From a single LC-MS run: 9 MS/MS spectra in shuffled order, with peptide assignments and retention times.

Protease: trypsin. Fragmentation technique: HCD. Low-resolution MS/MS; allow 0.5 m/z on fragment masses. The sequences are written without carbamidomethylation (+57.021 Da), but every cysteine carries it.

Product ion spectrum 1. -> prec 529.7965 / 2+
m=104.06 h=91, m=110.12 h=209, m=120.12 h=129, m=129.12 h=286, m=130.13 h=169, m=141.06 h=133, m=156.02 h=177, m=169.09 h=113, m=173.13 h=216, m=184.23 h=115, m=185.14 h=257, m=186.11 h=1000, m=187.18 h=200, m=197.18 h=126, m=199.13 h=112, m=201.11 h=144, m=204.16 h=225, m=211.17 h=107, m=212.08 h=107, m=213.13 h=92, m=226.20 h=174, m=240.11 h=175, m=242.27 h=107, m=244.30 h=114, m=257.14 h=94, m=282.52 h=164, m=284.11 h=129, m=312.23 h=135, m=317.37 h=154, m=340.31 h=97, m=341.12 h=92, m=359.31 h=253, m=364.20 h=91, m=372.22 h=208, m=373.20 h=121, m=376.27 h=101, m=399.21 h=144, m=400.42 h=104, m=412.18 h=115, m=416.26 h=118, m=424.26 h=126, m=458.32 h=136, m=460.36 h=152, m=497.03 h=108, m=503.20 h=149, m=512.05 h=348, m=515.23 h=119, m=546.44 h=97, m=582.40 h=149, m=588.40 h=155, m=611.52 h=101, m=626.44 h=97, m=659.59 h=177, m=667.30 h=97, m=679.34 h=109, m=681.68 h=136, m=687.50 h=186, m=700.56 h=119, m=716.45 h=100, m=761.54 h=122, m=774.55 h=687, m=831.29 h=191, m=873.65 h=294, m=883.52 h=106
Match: ANVSDGVVIGK
Match confidence: very strong, 99%
Assignments: 129.12: y1-H2O | 169.09: b2-NH3 | 186.11: b2 | 204.16: y2 | 257.14: a3 | 317.37: y3 | 372.22: b4 | 416.26: y4 | 626.44: b7-NH3 | 687.50: y7 | 774.55: y8 | 873.65: y9
Recorded at 40.2 min

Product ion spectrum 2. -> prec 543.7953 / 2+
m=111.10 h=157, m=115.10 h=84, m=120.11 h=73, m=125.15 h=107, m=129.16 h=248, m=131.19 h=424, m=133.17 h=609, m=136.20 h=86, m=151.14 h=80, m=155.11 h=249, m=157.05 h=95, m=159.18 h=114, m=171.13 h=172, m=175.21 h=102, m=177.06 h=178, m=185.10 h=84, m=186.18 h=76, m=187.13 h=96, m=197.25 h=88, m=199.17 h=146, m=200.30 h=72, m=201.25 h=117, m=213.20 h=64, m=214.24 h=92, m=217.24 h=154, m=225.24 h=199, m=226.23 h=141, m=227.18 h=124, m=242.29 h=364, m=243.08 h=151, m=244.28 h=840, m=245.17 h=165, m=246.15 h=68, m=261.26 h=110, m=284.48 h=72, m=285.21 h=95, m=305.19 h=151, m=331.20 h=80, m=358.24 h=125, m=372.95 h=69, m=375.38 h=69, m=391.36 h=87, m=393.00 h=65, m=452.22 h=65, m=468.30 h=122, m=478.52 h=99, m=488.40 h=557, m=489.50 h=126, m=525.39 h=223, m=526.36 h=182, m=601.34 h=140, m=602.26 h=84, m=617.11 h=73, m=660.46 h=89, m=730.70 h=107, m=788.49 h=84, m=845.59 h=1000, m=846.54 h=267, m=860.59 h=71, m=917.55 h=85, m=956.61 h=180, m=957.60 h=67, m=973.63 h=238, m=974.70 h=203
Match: IQDELPFPK
Match confidence: very strong, 99%
Assignments: 120.11: F immonium | 129.16: y1-H2O | 214.24: a2 | 225.24: b2-NH3 | 242.29: b2 | 244.28: y2 | 391.36: y3 | 468.30: b4-H2O | 488.40: y4 | 489.50: y4 iso1 | 601.34: y5 | 845.59: y7 | 846.54: y7 iso1 | 956.61: y8-NH3 | 957.60: y8-NH3 iso1 | 973.63: y8
Recorded at 67.0 min

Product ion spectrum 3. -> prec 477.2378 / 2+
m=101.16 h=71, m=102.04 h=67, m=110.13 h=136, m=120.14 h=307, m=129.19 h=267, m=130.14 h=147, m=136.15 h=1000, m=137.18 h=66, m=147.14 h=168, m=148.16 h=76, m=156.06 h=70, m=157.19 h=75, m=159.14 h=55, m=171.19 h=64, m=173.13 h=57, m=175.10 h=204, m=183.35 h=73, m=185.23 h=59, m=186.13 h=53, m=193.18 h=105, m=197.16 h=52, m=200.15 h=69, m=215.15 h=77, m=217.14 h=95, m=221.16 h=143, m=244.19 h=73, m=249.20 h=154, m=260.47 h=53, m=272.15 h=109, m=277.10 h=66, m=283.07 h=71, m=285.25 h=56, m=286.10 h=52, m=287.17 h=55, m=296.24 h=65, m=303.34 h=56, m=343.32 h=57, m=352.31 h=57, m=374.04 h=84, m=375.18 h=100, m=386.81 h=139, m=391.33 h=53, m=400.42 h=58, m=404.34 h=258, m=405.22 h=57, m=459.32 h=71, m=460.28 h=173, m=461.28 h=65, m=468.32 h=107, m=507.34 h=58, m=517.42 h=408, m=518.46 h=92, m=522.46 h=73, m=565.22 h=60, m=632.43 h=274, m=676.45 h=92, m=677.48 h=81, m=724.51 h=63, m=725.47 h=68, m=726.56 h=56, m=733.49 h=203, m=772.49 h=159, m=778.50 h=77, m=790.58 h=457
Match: YGTDLTQR
Match confidence: very strong, 99%
Assignments: 157.19: y1-H2O | 175.10: y1 | 193.18: a2 | 221.16: b2 | 285.25: y2-H2O | 303.34: y2 | 386.81: y7-H2O^2 | 404.34: y3 | 405.22: y3 iso1 | 468.32: precursor-H2O^2 | 517.42: y4 | 518.46: y4 iso1 | 632.43: y5 | 733.49: y6 | 772.49: y7-H2O | 790.58: y7
Recorded at 32.0 min

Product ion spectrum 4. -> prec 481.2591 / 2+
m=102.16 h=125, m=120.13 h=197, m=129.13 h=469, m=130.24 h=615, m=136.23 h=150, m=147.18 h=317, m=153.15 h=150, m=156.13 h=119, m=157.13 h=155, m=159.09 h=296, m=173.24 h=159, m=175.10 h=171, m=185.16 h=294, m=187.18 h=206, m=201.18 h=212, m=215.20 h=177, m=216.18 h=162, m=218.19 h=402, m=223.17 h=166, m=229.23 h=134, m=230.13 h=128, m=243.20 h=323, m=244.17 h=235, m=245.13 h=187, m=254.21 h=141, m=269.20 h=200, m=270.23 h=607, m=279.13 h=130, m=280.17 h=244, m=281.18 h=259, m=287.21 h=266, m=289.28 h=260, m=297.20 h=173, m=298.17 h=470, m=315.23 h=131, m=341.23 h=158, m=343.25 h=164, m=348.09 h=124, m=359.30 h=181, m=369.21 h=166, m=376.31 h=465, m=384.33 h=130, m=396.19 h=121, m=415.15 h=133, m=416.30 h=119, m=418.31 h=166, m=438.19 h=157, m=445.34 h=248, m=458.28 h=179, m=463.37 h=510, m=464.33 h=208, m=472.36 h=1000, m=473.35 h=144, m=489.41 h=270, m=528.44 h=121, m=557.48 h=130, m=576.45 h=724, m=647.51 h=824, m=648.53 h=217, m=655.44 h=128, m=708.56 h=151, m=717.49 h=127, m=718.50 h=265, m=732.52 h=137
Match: QWASLSAAK
Match confidence: very strong, 99%
Assignments: 129.13: y1-H2O | 147.18: y1 | 159.09: W immonium | 201.18: y2-NH3 | 218.19: y2 | 287.21: a2 | 289.28: y3 | 297.20: b2-H2O | 298.17: b2-NH3 | 315.23: b2 | 359.30: y4-NH3 | 369.21: b3-NH3 | 376.31: y4 | 472.36: precursor-H2O^2 | 489.41: y5 | 576.45: y6 | 647.51: y7 | 648.53: y7 iso1 | 655.44: b6-H2O
Recorded at 44.2 min

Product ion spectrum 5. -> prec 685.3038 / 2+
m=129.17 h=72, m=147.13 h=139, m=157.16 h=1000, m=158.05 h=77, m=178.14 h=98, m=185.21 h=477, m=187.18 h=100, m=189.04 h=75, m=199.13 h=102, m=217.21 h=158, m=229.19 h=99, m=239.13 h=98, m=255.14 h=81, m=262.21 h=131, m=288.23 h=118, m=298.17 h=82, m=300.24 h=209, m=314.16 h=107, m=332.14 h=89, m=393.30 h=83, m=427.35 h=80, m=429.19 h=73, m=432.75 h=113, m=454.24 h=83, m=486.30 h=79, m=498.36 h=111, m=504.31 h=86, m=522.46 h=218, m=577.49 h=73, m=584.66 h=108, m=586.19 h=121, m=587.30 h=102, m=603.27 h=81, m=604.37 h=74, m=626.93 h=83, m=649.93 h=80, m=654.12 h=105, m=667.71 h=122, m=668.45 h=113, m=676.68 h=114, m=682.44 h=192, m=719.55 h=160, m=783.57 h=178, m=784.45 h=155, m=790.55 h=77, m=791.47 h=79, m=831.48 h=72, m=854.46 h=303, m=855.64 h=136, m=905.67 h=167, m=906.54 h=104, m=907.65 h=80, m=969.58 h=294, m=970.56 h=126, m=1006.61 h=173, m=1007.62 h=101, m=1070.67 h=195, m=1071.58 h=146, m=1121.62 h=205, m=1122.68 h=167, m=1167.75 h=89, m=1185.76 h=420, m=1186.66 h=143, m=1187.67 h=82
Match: ALDTDATCEM[+15.9949]VK
Match confidence: very strong, 99%
Assignments: 129.17: y1-H2O | 147.13: y1 | 157.16: a2 | 185.21: b2 | 300.24: b3 | 393.30: y3 | 498.36: b5-H2O | 504.31: y4-H2O | 522.46: y4 | 649.93: y11^2 | 676.68: precursor-H2O^2 | 682.44: y5 | 783.57: y6 | 831.48: b8-NH3 | 854.46: y7 | 855.64: y7 iso1 | 969.58: y8 | 970.56: y8 iso1 | 1070.67: y9 | 1071.58: y9 iso1 | 1185.76: y10 | 1186.66: y10 iso1
Recorded at 35.3 min

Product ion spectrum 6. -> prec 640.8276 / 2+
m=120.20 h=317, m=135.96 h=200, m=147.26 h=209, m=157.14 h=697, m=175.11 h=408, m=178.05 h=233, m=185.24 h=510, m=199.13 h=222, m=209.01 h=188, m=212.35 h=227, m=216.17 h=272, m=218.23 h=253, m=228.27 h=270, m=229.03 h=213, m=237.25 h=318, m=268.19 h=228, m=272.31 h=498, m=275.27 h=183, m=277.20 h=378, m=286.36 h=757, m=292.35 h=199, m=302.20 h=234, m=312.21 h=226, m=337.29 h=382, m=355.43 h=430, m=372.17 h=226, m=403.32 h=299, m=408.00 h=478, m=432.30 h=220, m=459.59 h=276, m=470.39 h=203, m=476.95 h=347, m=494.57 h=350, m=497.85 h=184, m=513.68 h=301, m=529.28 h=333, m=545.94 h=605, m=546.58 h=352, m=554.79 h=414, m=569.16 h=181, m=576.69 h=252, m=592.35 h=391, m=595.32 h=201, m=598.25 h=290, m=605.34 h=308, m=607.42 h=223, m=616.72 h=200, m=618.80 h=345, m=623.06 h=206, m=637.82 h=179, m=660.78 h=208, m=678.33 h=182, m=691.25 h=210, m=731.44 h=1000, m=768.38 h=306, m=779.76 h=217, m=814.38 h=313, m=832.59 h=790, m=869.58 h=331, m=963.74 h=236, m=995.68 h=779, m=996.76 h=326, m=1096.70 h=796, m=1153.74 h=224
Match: ALTYTDSGTVPR
Match confidence: very strong, 99%
Assignments: 135.96: Y immonium | 157.14: a2 or y1-H2O | 175.11: y1 | 185.24: b2 | 268.19: b3-H2O | 272.31: y2 | 286.36: b3 | 529.28: y5 | 605.34: y11^2 | 616.72: y6 | 731.44: y7 | 832.59: y8 | 995.68: y9 | 996.76: y9 iso1 | 1096.70: y10
Recorded at 45.1 min

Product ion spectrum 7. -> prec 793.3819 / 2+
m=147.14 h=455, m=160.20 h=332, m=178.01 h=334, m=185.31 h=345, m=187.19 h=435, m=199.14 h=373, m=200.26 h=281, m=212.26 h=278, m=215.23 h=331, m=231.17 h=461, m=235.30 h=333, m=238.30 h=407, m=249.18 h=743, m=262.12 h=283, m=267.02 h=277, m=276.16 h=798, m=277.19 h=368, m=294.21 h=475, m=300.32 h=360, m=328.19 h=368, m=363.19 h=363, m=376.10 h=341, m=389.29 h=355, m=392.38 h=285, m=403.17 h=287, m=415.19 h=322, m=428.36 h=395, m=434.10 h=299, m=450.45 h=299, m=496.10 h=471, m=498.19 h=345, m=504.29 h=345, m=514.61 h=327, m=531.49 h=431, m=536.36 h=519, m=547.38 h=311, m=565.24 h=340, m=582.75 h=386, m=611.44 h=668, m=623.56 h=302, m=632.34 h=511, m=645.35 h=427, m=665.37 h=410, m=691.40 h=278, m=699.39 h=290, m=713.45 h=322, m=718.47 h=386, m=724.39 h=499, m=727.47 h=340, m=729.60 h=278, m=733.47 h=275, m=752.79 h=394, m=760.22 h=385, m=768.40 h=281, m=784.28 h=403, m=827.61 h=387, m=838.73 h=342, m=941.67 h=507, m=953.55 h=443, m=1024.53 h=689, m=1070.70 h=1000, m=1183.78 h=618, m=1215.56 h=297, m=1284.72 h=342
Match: GPM[+15.9949]TLENYQFIEK
Match confidence: very strong, 99%
Assignments: 147.14: y1 | 276.16: y2 | 389.29: y3 | 403.17: b4 | 536.36: y4 | 645.35: b6 | 784.28: precursor-H2O^2 | 827.61: y6 | 941.67: y7 | 1070.70: y8 | 1183.78: y9 | 1284.72: y10
Recorded at 69.7 min

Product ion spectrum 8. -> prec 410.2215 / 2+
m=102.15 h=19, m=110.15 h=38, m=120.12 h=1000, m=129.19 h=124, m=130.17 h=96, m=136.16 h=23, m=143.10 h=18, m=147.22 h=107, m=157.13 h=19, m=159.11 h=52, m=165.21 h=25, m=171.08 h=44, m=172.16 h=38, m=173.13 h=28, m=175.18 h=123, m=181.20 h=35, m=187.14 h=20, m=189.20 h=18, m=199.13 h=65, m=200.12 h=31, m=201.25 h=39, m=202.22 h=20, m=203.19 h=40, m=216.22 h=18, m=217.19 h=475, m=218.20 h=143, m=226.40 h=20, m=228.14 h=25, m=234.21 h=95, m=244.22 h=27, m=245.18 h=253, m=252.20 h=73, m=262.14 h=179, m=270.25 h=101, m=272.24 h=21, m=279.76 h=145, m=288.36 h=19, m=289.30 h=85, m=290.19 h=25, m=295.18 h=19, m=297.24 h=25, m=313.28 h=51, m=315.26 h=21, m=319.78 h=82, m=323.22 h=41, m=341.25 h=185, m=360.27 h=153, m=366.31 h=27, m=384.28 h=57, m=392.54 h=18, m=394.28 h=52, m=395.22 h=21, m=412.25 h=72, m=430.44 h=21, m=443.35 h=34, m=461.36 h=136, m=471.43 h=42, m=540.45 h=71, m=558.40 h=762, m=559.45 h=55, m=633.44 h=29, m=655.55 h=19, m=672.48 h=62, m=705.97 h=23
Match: FNPTAAAK
Match confidence: very strong, 99%
Assignments: 129.19: y1-H2O | 147.22: y1 | 201.25: y2-NH3 | 218.20: y2 | 234.21: a2 | 244.22: b2-H2O | 245.18: b2-NH3 | 262.14: b2 | 272.24: y3-NH3 | 279.76: y6^2 | 289.30: y3 | 341.25: b3-H2O | 360.27: y4 | 461.36: y5 | 540.45: y6-H2O | 558.40: y6 | 559.45: y6 iso1 | 672.48: y7
Recorded at 25.6 min

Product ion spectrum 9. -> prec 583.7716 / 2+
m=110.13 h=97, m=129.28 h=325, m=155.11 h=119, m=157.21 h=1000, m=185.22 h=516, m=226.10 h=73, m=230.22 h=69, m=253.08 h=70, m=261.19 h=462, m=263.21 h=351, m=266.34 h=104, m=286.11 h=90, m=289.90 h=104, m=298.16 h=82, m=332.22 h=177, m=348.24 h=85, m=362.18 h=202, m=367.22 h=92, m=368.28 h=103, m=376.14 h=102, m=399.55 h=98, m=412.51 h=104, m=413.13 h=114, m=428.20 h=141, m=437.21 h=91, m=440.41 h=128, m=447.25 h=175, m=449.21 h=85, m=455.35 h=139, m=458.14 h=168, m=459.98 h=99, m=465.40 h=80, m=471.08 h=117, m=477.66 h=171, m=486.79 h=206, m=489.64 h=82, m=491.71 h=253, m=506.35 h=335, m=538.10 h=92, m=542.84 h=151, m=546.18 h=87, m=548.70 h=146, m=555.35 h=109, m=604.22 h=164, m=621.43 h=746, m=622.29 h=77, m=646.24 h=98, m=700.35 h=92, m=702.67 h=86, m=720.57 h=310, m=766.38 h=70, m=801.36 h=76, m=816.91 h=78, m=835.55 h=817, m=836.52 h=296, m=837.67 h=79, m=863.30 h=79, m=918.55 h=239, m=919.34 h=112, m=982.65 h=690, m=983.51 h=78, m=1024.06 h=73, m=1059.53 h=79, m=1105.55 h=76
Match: ALM[+15.9949]DVDGTSNK
Match confidence: very strong, 99%
Assignments: 129.28: y1-H2O | 157.21: a2 | 185.22: b2 | 261.19: y2 | 332.22: b3 | 348.24: y3 | 447.25: b4 | 449.21: y4 | 491.71: y9^2 | 506.35: y5 | 546.18: b5 | 621.43: y6 | 622.29: y6 iso1 | 700.35: b7-H2O | 720.57: y7 | 801.36: b8-H2O | 835.55: y8 | 836.52: y8 iso1 | 982.65: y9 | 983.51: y9 iso1
Recorded at 24.0 min